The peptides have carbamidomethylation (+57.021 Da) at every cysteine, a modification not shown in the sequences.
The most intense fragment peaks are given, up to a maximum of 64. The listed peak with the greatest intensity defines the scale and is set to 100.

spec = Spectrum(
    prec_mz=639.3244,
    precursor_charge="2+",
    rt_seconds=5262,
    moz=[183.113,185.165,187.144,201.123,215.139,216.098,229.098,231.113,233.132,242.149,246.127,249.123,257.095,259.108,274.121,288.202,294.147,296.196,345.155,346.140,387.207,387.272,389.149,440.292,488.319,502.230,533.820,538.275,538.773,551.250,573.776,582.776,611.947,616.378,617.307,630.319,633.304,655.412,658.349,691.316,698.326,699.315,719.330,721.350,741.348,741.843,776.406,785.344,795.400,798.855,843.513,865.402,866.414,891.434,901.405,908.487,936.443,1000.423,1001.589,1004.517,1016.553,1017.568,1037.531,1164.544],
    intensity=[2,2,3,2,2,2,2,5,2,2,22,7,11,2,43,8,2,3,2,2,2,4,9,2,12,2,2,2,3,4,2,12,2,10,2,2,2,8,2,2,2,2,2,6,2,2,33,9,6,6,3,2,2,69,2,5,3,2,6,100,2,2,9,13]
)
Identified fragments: [(1004.517, "y8"), (891.434, "y7"), (274.121, "b2"), (776.406, "y6"), (246.127, "a2"), (1164.544, "y9"), (582.776, "y9^2"), (488.319, "y4"), (616.378, "y5"), (389.149, "CLD internal"), (288.202, "y2"), (387.272, "y3"), (183.113, "TV-H2O internal"), (502.230, "b4"), (573.776, "y9-H2O^2"), (630.319, "parent-H2O^2"), (387.207, "b3"), (201.123, "TV internal")]
Top candidate: LCLDCQTVIR, 0.99
PTMs: only the fixed ones; Chemical formula: C52H92N16O17S2; Monoisotopic mass: 1276.6268 Da; Precursor mass error: +5.8 ppm; Matched intensity: 69%

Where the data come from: Sampled organism(s): Homo sapiens. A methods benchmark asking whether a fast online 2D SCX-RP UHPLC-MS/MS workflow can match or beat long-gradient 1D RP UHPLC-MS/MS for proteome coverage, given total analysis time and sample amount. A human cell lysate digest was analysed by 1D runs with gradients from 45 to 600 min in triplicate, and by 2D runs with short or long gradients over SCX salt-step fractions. Experimental condition: material: cell lysate tryptic digest; method: 1D RP UHPLC-MS/MS, 240 min gradient. Peptide fragmentation: HCD.